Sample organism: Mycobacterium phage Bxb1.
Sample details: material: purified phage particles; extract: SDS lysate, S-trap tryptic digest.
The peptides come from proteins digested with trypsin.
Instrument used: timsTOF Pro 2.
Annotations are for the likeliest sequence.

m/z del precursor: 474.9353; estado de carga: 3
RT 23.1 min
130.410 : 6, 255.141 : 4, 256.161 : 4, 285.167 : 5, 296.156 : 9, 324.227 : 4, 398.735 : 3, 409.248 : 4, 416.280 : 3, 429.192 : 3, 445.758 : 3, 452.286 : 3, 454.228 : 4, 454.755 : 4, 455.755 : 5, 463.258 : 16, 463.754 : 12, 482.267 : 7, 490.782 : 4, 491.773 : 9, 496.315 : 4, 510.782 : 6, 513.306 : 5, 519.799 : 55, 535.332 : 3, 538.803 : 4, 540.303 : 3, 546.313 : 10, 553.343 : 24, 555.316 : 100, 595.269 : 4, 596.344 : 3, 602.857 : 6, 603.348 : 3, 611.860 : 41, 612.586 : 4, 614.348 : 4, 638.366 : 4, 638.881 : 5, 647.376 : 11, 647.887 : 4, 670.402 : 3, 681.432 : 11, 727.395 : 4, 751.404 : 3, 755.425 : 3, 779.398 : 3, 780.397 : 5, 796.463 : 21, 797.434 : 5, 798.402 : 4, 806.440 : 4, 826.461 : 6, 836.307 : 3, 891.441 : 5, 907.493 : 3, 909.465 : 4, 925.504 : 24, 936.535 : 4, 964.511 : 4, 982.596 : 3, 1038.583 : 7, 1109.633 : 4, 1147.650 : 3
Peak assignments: 555.316 y10²⁺; 519.799 y9²⁺; 611.860 y11²⁺; 925.504 y8; 553.343 y5; 796.463 y7; 463.258 y8²⁺; 647.376 y12²⁺; 681.432 y6; 546.313 y10-H2O²⁺; 296.156 b3-H2O; 1038.583 y9; 602.857 y11-H2O²⁺; 638.366 y12-H2O²⁺; 1109.633 y10; 496.315 y4; 909.465 b9-H2O; 429.192 internal ALED; 398.735 y7²⁺; 603.348 y11-NH3²⁺; 907.493 y8-H2O
Possible peptides:
* EAIALEDKGLVHK: 99%
Modified residues: none
Chemical formula: C63H107N17O20
Calculated monoisotopic mass: 1421.7878 Da
Mass error: -2.6 ppm
Matched intensity: 66%
Backbone bonds with an ion: 9 of 12
Protein: Capsid maturation protease (12, Q9B0A9)
Neutral mass: 1421.784 Da